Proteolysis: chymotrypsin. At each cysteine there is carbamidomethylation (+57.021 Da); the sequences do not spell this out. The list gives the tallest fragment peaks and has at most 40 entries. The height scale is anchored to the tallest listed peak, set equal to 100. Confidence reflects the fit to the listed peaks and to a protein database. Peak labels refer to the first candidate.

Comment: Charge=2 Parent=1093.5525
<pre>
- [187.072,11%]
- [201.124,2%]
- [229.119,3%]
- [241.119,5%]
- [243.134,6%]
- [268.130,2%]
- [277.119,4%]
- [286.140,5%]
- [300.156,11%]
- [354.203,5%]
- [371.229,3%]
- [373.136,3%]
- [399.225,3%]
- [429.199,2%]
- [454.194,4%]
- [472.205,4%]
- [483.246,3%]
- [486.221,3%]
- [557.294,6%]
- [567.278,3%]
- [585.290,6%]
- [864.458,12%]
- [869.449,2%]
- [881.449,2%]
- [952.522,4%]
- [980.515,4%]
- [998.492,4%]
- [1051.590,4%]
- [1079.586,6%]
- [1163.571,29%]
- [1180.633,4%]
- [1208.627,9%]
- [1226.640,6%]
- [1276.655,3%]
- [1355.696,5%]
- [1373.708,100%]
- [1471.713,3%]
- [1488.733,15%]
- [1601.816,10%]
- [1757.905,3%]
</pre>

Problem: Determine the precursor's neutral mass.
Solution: Neutral mass: 2185.090 Da; formula: (m/z − 1.00728) × 2.

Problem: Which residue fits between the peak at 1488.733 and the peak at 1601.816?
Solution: Difference 113.083, in line with leucine or isoleucine (L/I) (residue mass 113.084).

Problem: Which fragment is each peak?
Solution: y7+ at 864.458, y10+ at 1163.571, y11+ at 1276.655, y12+ at 1373.708, y13+ at 1488.733, y14+ at 1601.816, y16+ at 1757.905, b2+ at 187.072, b3+ at 300.156, b4+ at 429.199, b5+ at 486.221, b6+ at 585.290, y2-H2O+ at 277.119, y12-H2O+ at 1355.696, y13-NH3+ at 1471.713, b6-H2O+ at 567.278, a6+ at 557.294, internal-TV at 201.124, internal-ID at 229.119, internal-EI at 243.134, internal-EGV-H2O at 268.130, internal-EGV at 286.140, internal-IEGV at 399.225

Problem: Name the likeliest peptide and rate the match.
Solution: GEIEGVIDPLPSDRNTVVEF (very high)

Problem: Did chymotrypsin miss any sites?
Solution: None.

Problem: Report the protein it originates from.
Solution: Elongation factor G, mitochondrial (gfm-1, Q9XV52), residues 547 to 566.